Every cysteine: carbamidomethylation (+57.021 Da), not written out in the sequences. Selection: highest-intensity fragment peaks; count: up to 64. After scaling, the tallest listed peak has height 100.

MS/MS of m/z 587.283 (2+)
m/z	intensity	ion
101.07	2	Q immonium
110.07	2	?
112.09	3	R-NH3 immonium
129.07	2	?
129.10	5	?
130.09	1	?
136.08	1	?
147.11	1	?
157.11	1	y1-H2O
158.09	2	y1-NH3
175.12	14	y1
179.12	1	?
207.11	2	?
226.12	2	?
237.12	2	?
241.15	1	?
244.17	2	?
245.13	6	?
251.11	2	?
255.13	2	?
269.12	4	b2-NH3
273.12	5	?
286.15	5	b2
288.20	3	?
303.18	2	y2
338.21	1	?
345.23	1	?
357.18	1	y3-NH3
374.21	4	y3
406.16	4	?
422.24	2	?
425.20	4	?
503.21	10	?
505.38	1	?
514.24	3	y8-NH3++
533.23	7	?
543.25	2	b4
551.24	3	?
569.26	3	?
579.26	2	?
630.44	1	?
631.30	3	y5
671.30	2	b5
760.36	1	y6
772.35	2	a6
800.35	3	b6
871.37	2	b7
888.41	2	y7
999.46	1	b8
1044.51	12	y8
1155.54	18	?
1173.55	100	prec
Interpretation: ERQEQEAQR, probability 99%
PTMs: none
Elemental formula: C45H76N18O19
Share of listed intensity explained: 64%
Bond coverage: 8 of 8
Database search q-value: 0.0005

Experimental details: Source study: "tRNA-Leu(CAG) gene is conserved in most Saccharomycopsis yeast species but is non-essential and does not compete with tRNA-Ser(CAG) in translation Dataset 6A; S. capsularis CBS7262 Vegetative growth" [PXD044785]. In terms of species, the sample is from Saccharomycopsis capsularis. Conditions of this sample: strain: CBS7262; material: cells; time: vegetative growth, 3 days; medium: YPD agar. The proteins were cleaved with trypsin. Instrument | Q Exactive. Multiply charged fragments may be listed at their singly charged m/z, since the data were charge-deconvoluted.